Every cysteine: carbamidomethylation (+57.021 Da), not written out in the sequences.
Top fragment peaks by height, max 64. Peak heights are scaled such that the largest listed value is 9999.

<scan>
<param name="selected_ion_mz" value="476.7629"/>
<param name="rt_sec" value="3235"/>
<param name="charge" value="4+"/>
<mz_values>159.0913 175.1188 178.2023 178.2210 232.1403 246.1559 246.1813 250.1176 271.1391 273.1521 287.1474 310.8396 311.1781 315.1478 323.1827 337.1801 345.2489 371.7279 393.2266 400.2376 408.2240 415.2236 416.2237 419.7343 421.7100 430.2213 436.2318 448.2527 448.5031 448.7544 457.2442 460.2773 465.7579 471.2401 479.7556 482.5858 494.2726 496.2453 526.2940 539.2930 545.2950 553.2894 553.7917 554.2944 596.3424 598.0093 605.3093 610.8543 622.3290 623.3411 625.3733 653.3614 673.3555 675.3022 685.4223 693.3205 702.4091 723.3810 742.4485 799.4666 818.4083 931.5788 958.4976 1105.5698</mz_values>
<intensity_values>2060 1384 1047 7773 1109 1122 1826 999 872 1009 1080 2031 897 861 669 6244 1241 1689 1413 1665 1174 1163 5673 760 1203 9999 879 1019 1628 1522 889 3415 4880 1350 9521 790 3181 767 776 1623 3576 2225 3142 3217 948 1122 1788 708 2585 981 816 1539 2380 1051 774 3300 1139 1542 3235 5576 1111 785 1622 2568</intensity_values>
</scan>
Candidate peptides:
1) PGRPHQWVFPK(gg)DVVK - 0.99
PTMs: a diglycine remnant of ubiquitin on K11; Elemental formula: C89H134N26O21; Error: +0.4 ppm; Bonds covered: 10 of 14; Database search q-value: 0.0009; From protein: E3 ubiquitin-protein ligase RNF213 (RNF213, Q63HN8); Order not shown by the fragments: P1-R3, P4-H5, V14-K15
Annotated peaks:
246.1813,y2
345.2489,y3
460.2773,y4
702.4091,y5
799.4666,y6
400.2376,y6++
311.1781,b3
545.2950,b5
273.1521,b5++
673.3555,b6
337.1801,b6++
430.2213,b7++
287.1474,b7+++
958.4976,b8
479.7556,b8++
1105.5698,b9
553.2894,b9++
421.7100,b7-NH3++
471.2401,b8-NH3++
315.1478,int QW
457.2442,int K(gg)DV
554.2944,int PK(gg)DV
653.3614,int PK(gg)DVV
159.0913,imm W

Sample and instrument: Sample from Homo sapiens. Recorded for this sample: strain: HEK293T; material: cells; genotype: mysterin RING finger mutant (H4014N) overexpression; extract: K-ε-GG ubiquitin remnant peptide enrichment. Enzymatic digestion was performed using trypsin. The measurements used Orbitrap Fusion Lumos as the mass spectrometer and HCD for fragmentation.